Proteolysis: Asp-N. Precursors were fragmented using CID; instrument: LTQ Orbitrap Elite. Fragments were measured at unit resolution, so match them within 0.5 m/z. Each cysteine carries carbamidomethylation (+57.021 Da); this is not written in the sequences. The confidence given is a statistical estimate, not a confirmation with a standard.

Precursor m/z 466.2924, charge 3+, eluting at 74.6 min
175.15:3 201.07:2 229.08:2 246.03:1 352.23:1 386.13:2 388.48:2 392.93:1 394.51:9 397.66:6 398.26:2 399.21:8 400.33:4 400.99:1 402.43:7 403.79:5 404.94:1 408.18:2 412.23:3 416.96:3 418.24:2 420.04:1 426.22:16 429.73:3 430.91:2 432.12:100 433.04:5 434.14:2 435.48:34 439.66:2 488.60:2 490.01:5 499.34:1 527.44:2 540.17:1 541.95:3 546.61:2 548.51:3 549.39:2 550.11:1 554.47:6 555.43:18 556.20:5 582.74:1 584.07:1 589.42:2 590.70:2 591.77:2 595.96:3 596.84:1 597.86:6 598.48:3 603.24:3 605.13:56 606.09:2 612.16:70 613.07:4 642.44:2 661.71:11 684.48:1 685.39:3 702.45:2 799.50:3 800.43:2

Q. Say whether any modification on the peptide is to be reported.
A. Yep: acetylation on the N-terminus.

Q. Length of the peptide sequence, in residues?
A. A total of 12 residues.

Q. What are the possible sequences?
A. (+42.01)-ATELRRKLVIVG
Conf.: 0.99

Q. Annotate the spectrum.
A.
* 612.16 = b10++
* 555.43 = b9++
* 661.71 = b11++
* 175.15 = y2

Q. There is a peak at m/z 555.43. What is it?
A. m/z 555.43 is identified as b9++, representing the first 9 residues (ATELRRKLV), charge 2+.

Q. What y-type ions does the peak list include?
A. y2.

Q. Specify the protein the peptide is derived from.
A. GTP-binding protein rho1 (rho1, Q09914), residues 2 to 13.

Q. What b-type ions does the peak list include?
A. b9, b10 and b11.